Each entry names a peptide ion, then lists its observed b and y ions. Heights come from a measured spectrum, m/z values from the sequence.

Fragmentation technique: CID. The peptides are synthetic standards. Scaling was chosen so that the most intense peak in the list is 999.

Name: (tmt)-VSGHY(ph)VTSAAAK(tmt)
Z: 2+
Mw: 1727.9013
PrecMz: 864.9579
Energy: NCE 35
peaks:
  - [329.239, 909, "b1"]
  - [376.276, 999, "y1"]
  - [389.237, 20, "y6^2+"]
  - [416.271, 330, "b2"]
  - [438.771, 40, "y7^2+"]
  - [447.313, 430, "y2"]
  - [473.292, 539, "b3"]
  - [476.728, 90, "b6^2+"]
  - [518.350, 480, "y3"]
  - [527.252, 40, "b7^2+"]
  - [560.286, 100, "y8^2+"]
  - [589.387, 410, "y4"]
  - [606.287, 509, "b9^2+"]
  - [610.351, 290, "b4"]
  - [628.816, 190, "y9^2+"]
  - [641.805, 80, "b10^2+"]
  - [657.326, 150, "y10^2+"]
  - [676.419, 529, "y5"]
  - [677.324, 130, "b11^2+"]
  - [700.842, 430, "y11^2+"]
  - [777.467, 949, "y6"]
  - [853.381, 380, "b5"]
  - [876.535, 320, "y7"]
  - [952.449, 240, "b6"]
  - [1053.497, 120, "b7"]
  - [1119.565, 290, "y8"]
  - [1140.529, 90, "b8"]
  - [1211.566, 140, "b9"]
  - [1256.624, 360, "y9"]
  - [1282.603, 400, "b10"]
  - [1313.645, 400, "y10"]
  - [1353.640, 460, "b11"]
  - [1400.677, 959, "y11"]

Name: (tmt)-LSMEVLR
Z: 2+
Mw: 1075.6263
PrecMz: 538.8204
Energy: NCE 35
peaks:
  - [175.119, 230, "y1"]
  - [288.203, 20, "y2"]
  - [343.254, 150, "b1"]
  - [387.271, 490, "y3"]
  - [430.286, 100, "b2"]
  - [516.314, 60, "y4"]
  - [561.327, 130, "b3"]
  - [647.354, 90, "y5"]
  - [690.369, 999, "b4"]
  - [734.387, 460, "y6"]
  - [789.438, 849, "b5"]
  - [902.522, 480, "b6"]

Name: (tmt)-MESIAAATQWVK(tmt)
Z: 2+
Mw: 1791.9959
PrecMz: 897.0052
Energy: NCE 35
peaks:
  - [361.211, 160, "b1"]
  - [376.276, 749, "y1"]
  - [475.344, 490, "y2"]
  - [490.253, 440, "b2"]
  - [577.285, 559, "b3"]
  - [608.866, 20, "y9^2+"]
  - [652.382, 10, "y10^2+"]
  - [661.423, 649, "y3"]
  - [690.369, 559, "b4"]
  - [716.904, 10, "y11^2+"]
  - [761.406, 979, "b5"]
  - [789.482, 330, "y4"]
  - [832.444, 999, "b6"]
  - [890.530, 340, "y5"]
  - [903.481, 240, "b7"]
  - [961.567, 609, "y6"]
  - [1004.528, 330, "b8"]
  - [1032.604, 789, "y7"]
  - [1103.641, 859, "y8"]
  - [1132.587, 350, "b9"]
  - [1216.725, 220, "y9"]
  - [1303.757, 410, "y10"]
  - [1318.666, 300, "b10"]
  - [1417.735, 490, "b11"]
  - [1432.800, 290, "y11"]